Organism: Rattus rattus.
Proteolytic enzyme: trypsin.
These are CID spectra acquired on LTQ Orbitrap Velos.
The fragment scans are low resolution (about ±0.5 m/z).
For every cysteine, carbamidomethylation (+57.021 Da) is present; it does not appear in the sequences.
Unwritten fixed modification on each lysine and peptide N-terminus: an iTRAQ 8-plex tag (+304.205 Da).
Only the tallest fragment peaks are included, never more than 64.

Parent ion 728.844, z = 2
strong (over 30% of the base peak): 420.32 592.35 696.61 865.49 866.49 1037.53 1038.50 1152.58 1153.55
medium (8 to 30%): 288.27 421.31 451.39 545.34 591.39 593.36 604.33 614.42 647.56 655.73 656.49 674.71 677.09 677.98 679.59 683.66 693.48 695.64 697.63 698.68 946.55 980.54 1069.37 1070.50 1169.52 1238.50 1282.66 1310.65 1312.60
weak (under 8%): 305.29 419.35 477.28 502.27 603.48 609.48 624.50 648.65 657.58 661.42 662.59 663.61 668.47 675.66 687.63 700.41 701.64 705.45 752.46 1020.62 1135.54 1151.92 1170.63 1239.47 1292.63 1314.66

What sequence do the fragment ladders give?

With a charge of 2+, the precursor at m/z 728.844 amounts to 1455.673 Da as a neutral molecule.

y ions in order from the C-terminus, measured from water plus a proton (19.018):
y2 288.27: +269.25 = a gap (could be L/I + R, in either order)
y ion 545.34: +257.07 = a gap (could be A + W, or C(+57.02) + P, or E + Q, or R + T, in either order)
y ion 705.45: +160.11 = C(+57.02)
y ion 865.49: +160.04 = C(+57.02)
y ion 980.54: +115.05 = D
y ion 1037.53: +56.99 = G
Delta (MH+ - last y): 419.15 = D with the terminal +304.21

From a start of one proton (1.007), the b ions read from the N-terminal end:
b1 420.32: +419.31 = D with the terminal +304.21
b2 477.28: +56.96 = G
b3 592.35: +115.07 = D
b4 752.46: +160.11 = C(+57.02)
b ion 1070.50: +318.04 = a gap (residues unknown)
b ion 1169.52: +99.02 = V
b ion 1282.66: +113.14 = L/I
Delta (MH+ - H2O - last b): 156.01 = R

b 1070.50 plus y 545.34 differs from the neutral mass plus two protons by 158.15 = a gap (could be A + S, or G + T, in either order)

Result: DGDCC[158.15]VLR, incomplete where a mass is shown. L stands for leucine or isoleucine, which have the same mass.

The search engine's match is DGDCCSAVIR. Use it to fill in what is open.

SA weighs 158.069, for the gap of 158.15.
Whole peptide: calculated 1455.675 Da, measured 1455.673.

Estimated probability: 99%
Interpreted peaks: y2 = 288.27 | b1 = 420.32 | b1+i = 421.31 | b2 = 477.28 | y5 = 545.34 | b3 = 592.35 | b3+i = 593.36 | y6 = 705.45 | b4 = 752.46 | y7 = 865.49 | y7+i = 866.49 | y8 = 980.54 | y9-17 = 1020.62 | y9 = 1037.53 | y9+i = 1038.50 | b7 = 1070.50 | b8 = 1169.52 | b8+i = 1170.63 | b9 = 1282.66